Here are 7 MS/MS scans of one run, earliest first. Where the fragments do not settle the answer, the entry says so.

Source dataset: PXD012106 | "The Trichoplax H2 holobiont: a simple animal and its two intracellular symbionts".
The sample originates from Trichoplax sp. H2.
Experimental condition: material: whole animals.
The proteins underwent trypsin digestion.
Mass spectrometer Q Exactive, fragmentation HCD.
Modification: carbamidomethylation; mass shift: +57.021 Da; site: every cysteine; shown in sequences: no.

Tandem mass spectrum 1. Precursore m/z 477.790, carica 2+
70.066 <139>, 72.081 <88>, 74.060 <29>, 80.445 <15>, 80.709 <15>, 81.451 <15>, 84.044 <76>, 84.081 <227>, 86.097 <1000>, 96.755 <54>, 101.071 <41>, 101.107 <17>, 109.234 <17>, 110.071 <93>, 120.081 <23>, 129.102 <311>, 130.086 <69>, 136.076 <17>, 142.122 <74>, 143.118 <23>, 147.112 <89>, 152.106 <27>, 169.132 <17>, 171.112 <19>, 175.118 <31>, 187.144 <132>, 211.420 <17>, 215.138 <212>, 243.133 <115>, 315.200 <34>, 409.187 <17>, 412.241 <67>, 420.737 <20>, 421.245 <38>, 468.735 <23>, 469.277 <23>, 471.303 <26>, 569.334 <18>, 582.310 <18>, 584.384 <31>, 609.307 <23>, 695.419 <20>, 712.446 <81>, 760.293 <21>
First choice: IEQLRPAK (99%)
Monoisotopic mass: 953.5658 Da
Cleavages seen: 6 of 7
Protein match: 39S ribosomal protein L37, mitochondrial (TRIADDRAFT_60151, B3S7G0)
Identified fragments: 70.066 P immonium; 84.044 E-H2O immonium; 84.081 K-NH3 immonium; 86.097 L/I immonium; 101.071 Q immonium; 101.107 K immonium; 129.102 y1-H2O; 130.086 y1-NH3; 147.112 y1; 215.138 a2; 243.133 b2; 315.200 y3; 412.241 y7-H2O^2; 421.245 y7^2; 469.277 p-NH3^2; 471.303 y4; 584.384 y5; 695.419 y6-NH3; 712.446 y6

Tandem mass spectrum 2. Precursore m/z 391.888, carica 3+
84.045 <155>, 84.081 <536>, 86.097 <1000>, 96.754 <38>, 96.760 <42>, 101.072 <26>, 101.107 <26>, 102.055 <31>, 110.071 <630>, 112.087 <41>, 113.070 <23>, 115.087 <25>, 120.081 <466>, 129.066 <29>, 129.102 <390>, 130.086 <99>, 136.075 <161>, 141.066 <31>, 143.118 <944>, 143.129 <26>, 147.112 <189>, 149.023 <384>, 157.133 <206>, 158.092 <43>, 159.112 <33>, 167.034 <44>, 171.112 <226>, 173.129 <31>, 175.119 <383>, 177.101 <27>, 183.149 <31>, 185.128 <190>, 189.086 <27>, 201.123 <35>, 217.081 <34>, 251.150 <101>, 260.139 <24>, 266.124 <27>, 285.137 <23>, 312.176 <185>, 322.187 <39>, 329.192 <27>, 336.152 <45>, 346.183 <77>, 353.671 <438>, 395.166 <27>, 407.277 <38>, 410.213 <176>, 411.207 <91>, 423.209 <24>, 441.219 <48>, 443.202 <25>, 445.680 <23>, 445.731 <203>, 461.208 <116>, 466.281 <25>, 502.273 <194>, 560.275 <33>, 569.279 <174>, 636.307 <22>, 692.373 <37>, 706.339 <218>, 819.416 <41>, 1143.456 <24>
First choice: AVLALHQEHR (99%)
Monoisotopic mass: 1172.6414 Da
Cleavages seen: 8 of 9
Protein match: Serine/threonine-protein kinase TOR (TRIADDRAFT_57462, B3RZI2)
Identified fragments: 84.045 E-H2O immonium; 86.097 L/I immonium; 101.072 Q immonium; 102.055 E immonium; 110.071 H immonium; 112.087 R-NH3 immonium; 143.118 a2; 157.133 internal LA-CO; 158.092 y1-NH3; 171.112 b2; 175.119 y1; 185.128 internal LA; 251.150 internal LH; 266.124 internal HQ; 312.176 y2; 322.187 internal ALH; 353.671 y5^2; 395.166 internal HQE; 410.213 y6^2; 423.209 y3-H2O; 441.219 y3; 445.731 y7^2; 502.273 y8^2; 569.279 y4; 706.339 y5; 819.416 y6

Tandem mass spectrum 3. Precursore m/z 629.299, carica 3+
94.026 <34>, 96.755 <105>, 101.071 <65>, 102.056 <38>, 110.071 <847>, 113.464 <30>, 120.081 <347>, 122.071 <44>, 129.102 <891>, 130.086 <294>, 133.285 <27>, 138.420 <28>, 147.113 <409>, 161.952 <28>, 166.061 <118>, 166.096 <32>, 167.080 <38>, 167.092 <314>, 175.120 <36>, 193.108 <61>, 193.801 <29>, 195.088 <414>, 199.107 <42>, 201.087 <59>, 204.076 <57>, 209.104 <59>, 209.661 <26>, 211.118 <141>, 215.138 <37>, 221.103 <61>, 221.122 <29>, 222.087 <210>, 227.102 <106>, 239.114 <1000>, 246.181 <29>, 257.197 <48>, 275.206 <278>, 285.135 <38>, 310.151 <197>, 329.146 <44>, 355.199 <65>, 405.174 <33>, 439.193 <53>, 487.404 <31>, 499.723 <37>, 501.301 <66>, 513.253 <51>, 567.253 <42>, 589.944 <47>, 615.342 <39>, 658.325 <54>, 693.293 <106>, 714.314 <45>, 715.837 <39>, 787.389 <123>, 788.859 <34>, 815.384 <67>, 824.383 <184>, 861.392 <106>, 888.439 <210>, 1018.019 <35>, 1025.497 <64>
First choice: THAEQFFHTGDNPEKK (99%)
Monoisotopic mass: 1884.8755 Da
Cleavages seen: 12 of 15
Protein match: 2-oxoglutarate dehydrogenase, mitochondrial (TRIADDRAFT_23841, B3RW26)
Identified fragments: 101.071 Q immonium; 102.056 E immonium; 110.071 H immonium; 120.081 F immonium; 129.102 y1-H2O; 130.086 y1-NH3; 147.113 y1; 199.107 internal PE-CO; 201.087 internal AE; 209.104 internal HA; 211.118 a2; 221.103 b2-H2O; 227.102 internal PE; 239.114 b2; 257.197 y2-H2O; 275.206 y2; 285.135 internal FH; 310.151 b3; 329.146 internal AEQ; 355.199 internal PEK; 405.174 internal EQF; 439.193 b4; 499.723 b8^2; 501.301 y4; 513.253 y9^2; 567.253 b5; 615.342 y5; 693.293 b12^2; 714.314 b6; 715.837 y12-NH3^2; 787.389 y7; 788.859 y13^2; 815.384 y14-H2O^2; 824.383 y14^2; 861.392 b7; 888.439 y8; 1025.497 y9

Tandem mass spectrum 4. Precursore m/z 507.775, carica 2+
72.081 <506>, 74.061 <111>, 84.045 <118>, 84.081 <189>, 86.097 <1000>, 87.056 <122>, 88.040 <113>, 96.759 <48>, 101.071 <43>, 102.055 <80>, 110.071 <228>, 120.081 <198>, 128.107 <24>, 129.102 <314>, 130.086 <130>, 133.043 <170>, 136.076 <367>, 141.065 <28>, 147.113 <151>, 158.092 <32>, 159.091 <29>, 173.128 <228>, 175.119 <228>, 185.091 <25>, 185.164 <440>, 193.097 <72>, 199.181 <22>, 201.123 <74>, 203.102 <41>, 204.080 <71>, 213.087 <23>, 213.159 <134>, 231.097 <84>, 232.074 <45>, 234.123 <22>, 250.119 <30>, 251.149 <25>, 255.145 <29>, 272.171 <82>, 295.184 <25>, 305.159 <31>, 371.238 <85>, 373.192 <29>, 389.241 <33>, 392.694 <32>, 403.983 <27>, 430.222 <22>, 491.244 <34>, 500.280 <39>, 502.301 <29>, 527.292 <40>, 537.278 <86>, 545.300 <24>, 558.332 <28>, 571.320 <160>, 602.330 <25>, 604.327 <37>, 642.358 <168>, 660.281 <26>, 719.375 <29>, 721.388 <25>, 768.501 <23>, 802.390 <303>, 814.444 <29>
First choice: VICAAEVPR (99%)
Monoisotopic mass: 1013.5328 Da
Cleavages seen: 7 of 8
Protein match: Abnormal spindle-like microcephaly-associated protein ASH domain-containing protein (TRIADDRAFT_60400, B3S844)
Identified fragments: 72.081 V immonium; 84.045 E-H2O immonium; 86.097 L/I immonium; 102.055 E immonium; 133.043 C(cam) immonium; 158.092 y1-NH3; 175.119 y1; 185.164 a2; 204.080 internal CA-CO; 213.159 b2; 232.074 internal CA; 255.145 y2-NH3; 272.171 y2; 371.238 y3; 373.192 b3; 392.694 y7-H2O^2; 500.280 y4; 571.320 y5; 642.358 y6; 802.390 y7

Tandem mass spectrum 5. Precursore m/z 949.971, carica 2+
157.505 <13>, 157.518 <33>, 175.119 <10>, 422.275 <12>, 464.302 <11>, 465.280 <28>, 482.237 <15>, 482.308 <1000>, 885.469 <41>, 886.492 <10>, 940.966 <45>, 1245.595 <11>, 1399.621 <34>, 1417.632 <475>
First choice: ERYPNVTQQEGDPPIR (60%); or other (40%)
Identified fragments: 175.119 y1; 465.280 y4-NH3; 482.308 y4; 940.966 p-H2O^2; 1245.595 b10; 1399.621 b12-H2O; 1417.632 b12

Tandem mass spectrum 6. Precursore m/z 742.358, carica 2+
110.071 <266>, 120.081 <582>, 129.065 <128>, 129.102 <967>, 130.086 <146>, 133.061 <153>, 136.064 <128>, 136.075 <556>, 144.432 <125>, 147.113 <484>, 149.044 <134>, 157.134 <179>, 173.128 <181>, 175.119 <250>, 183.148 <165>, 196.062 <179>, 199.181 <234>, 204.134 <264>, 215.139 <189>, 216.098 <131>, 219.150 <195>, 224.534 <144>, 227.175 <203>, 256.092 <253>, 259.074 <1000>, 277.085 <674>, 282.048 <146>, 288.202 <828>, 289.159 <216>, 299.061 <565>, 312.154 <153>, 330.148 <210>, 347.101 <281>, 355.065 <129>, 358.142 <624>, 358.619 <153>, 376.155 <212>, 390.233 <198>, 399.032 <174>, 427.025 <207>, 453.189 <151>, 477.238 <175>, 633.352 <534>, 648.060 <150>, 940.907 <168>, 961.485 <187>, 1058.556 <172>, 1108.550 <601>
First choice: EM(+15.99)VFDNVAATSVGK (99%)
Monoisotopic mass: 1482.7024 Da
Cleavages seen: 7 of 13
Protein match: ERAP1-like C-terminal domain-containing protein (TRIADDRAFT_55466, B3RUZ3)
Identified fragments: 120.081 F immonium; 129.102 y1-H2O; 130.086 y1-NH3; 147.113 y1; 204.134 y2; 259.074 b2-H2O; 277.085 b2; 312.154 b3-CH4SO; 358.142 b3-H2O; 376.155 b3; 390.233 y4; 633.352 y7; 961.485 y10; 1108.550 y11

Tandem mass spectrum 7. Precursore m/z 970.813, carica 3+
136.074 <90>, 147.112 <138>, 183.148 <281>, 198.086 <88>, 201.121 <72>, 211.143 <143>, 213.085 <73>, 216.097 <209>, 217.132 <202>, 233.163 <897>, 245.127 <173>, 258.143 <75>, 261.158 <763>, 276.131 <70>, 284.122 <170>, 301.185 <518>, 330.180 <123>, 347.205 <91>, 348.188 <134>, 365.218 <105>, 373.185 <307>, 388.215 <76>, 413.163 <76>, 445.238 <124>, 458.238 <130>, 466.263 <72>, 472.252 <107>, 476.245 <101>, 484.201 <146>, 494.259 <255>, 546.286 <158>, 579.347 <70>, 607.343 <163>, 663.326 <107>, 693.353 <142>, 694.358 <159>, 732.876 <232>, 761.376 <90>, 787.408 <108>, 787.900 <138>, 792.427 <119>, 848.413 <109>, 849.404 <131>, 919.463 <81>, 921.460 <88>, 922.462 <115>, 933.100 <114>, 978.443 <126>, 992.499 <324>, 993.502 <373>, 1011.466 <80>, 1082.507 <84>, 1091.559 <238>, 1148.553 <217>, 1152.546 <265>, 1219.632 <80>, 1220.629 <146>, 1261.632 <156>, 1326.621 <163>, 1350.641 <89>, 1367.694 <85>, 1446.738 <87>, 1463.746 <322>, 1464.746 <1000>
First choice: LPPDALPGDLASQDCVLGLEWSGKDEK (90%)
Monoisotopic mass: 2909.4117 Da
Cleavages seen: 9 of 26
Protein match: Fatty acid synthase (TRIADDRAFT_31339, B3S912)
Identified fragments: 147.112 y1; 183.148 a2; 211.143 b2; 258.143 y2-H2O; 466.263 a5; 476.245 b5-H2O; 494.259 b5; 579.347 a6; 607.343 b6; 663.326 y6; 849.404 y7; 978.443 y8; 1148.553 y10; 1152.546 y21^2; 1261.632 y11; 1350.641 y25^2